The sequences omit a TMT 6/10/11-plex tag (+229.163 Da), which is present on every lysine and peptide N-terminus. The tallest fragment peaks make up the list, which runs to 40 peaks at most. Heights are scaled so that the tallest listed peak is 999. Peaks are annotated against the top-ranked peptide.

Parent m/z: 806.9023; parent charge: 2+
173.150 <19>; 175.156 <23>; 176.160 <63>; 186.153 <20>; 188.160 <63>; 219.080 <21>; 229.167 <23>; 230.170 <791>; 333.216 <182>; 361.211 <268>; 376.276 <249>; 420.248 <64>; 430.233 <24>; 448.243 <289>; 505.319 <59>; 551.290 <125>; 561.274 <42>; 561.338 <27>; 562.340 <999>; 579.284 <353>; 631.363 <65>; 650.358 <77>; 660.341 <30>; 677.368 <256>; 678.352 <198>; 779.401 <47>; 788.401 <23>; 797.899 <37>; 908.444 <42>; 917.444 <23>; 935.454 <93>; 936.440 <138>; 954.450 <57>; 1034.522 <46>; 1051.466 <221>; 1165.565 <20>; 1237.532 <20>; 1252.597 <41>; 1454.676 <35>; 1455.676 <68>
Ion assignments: y1 +K (376.276), y2 +E (505.319), y3 +G (562.340), y4 +D (677.368), y6 +EE (935.454), y7 +V (1034.522), y8 +M (1165.565), y9 +S (1252.597), b1 +M (361.211), b2 +S (448.243), b3 +M (579.284), b4 +V (678.352), b6 +EE (936.440), b7 +D (1051.466), b9 +GE (1237.532), y5-H2O (788.401), y6-H2O (917.444), b2-H2O (430.233), b3-H2O (561.274), b4-H2O (660.341), a1 (333.216), a2 (420.248), a3 (551.290), a4 (650.358), a6 (908.444), p-H2O++ (797.899), internal SM (219.080), tag ion (230.170)
ID: MSMVEEDGEK [99%]
PTMs: only the fixed ones
Bonds covered: 8 of 9
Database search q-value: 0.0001
From protein: Glycogen phosphorylase (Glyp, Q9XTL9)
Taxon: Drosophila melanogaster
Measured neutral mass: 1611.790 Da

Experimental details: Organism of origin: Drosophila melanogaster. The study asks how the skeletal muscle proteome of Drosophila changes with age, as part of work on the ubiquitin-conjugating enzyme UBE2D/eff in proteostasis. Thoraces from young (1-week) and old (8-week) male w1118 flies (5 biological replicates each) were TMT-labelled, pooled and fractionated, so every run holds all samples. The proteins underwent trypsin digestion. The peptide ions were fragmented by HCD; the mass spectrometer was Orbitrap Fusion.